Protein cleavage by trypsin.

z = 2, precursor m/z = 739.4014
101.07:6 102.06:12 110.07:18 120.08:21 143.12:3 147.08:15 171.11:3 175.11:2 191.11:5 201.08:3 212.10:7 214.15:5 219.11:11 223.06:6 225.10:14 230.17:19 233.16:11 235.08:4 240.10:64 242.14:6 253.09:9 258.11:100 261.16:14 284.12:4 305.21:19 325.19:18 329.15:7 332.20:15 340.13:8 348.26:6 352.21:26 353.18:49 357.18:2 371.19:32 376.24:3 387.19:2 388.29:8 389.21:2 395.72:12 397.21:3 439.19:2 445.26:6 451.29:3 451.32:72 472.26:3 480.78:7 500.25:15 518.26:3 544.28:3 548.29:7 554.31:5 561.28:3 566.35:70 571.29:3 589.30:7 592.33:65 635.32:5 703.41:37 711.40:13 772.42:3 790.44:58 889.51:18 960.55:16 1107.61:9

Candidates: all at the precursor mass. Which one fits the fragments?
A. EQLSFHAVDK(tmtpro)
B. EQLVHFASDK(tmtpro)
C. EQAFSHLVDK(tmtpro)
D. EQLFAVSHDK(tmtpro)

D, that is, EQLFAVSHDK(tmtpro).

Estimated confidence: 0.99
Annotation: 258.11 -> b2+, 451.32 -> y1+, 566.35 -> y2+, 240.10 -> b2-H2O+, 790.44 -> y4+, 353.18 -> b3-H2O+, 703.41 -> y3+, 371.19 -> b3+, 120.08 -> immonium F, 305.21 -> cleaved tag, 889.51 -> y5+, 110.07 -> immonium H, 960.55 -> y6+, 500.25 -> b4-H2O+, 332.20 -> LFA internal, 225.10 -> SH internal, 261.16 -> LF internal, 102.06 -> a1+, 219.11 -> FA internal, 233.16 -> LF-CO internal, 1107.61 -> y7+, 253.09 -> HD internal, 340.13 -> SHD internal, 589.30 -> b5+, 480.78 -> y6++, 101.07 -> immonium Q, 445.26 -> y5++, 554.31 -> y7++, 571.29 -> b5-H2O+, 518.26 -> b4+, 772.42 -> y4-H2O+, 439.19 -> VSHD internal